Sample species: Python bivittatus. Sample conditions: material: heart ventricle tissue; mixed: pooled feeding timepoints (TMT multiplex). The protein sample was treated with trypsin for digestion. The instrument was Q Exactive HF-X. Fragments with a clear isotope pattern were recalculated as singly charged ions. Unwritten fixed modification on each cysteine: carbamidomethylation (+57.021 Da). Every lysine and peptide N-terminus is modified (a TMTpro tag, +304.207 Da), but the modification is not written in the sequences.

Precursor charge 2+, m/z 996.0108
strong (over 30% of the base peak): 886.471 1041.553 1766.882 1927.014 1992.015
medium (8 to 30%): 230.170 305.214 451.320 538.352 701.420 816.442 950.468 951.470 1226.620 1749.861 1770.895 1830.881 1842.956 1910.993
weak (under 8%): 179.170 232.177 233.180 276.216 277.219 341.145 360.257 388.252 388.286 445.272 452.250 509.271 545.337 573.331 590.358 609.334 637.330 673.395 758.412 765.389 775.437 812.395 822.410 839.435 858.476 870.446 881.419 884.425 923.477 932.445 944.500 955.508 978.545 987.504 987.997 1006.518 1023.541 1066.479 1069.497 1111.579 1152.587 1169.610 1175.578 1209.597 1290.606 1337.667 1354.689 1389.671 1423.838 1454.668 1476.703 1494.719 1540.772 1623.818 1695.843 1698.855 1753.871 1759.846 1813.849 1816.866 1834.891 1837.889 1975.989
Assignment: M[Oxidation]GQQGQPQDYSK, probability 0.99
Chemical formula: C72[13C]14H137N19[15N]4O28S
Error: -0.2 ppm
Matched intensity: 41%
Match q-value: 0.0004
Protein: Far upstream element-binding protein 1 (FUBP1, A0A9F2KUH6)
Protein positions: 611-622
Species: Python bivittatus
Assigned peaks: y1 at 451.32, y2 at 538.35, y3 at 701.42, y4 at 816.44, y5 at 944.50, y6 at 1041.55, y7 at 1169.61, y9 at 1354.69, b1 at 452.25, b2 at 509.27, b3 at 637.33, b4 at 765.39, b5 at 822.41, b6 at 950.47, b8 at 1175.58, b9 at 1290.61, y6-18 at 1023.54, y7-17 at 1152.59, y8-17 at 1209.60, y9-17 at 1337.67, b2-64 at 445.27, b3-64 at 573.33, b5-64 at 758.41, b6-64 at 886.47, b8-64 at 1111.58, b10-64 at 1389.67, b11-64 at 1476.70, a3 at 609.33, precursor-17(2+) at 987.50, int. PQD at 341.15, intact tag at 305.21, precursor-17(2+) M+1 at 988.00